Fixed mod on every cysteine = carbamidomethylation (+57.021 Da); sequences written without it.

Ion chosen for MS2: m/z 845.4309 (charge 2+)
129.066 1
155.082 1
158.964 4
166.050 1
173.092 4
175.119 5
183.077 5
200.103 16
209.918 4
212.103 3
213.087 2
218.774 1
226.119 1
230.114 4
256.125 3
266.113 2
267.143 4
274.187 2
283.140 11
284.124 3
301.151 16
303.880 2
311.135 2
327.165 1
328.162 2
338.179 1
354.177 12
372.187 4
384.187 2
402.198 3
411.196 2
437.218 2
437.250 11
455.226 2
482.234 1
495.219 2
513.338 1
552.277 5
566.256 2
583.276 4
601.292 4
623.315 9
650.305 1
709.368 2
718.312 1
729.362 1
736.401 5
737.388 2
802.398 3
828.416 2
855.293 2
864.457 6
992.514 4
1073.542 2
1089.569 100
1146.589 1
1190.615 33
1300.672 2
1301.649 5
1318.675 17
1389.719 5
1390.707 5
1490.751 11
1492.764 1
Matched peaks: y9 (1089.569), y10 (1190.615), y11 (1318.675), b2 (200.103), b3 (301.151), b4-H2O (354.177), y3 (437.250), b3-H2O (283.140), y13 (1490.751), y5 (623.315), y7 (864.457), b2-NH3 (183.077), y12 (1389.719), y11-NH3 (1301.649), y1 (175.119), y6 (736.401), y4 (552.277), b6 (601.292), internal QT (230.114), internal TA (173.092), b4 (372.187), y8 (992.514), internal TAQT (402.198), b3-NH3 (284.124), internal QT-H2O (212.103), internal QTPQ (455.226), y11-H2O (1300.672), y2 (274.187), internal QTP (327.165), b5-H2O (482.234), internal PQ (226.119), internal TA-H2O (155.082)
Possible identities: {"AQTAQTPQQLADYVR": "secure, 99%"}
Modifications: none | Theoretical neutral mass: 1688.8482 Da | Precursor error: -0.6 ppm | Bonds covered: 13 of 14 | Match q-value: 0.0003 | Source protein: Glycosyl transferase family 2 (NVIE_000880, A0A060HBW5) | Observed mass: 1688.847 Da

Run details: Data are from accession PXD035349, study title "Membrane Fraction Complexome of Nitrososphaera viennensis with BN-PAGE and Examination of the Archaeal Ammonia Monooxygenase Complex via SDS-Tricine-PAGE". Organism: Nitrososphaera viennensis EN76. Sample details: strain: EN76; material: membrane fraction; medium: freshwater medium with ammonium chloride and pyruvate; setting: continuous bioreactor culture; extract: n-dodecyl-beta-D-maltoside solubilised membrane proteins, gel bands. Proteins were cut into peptides with trypsin. Analysis was carried out on Q Exactive HF. The software merged each recognised isotope cluster into one peak at charge 1.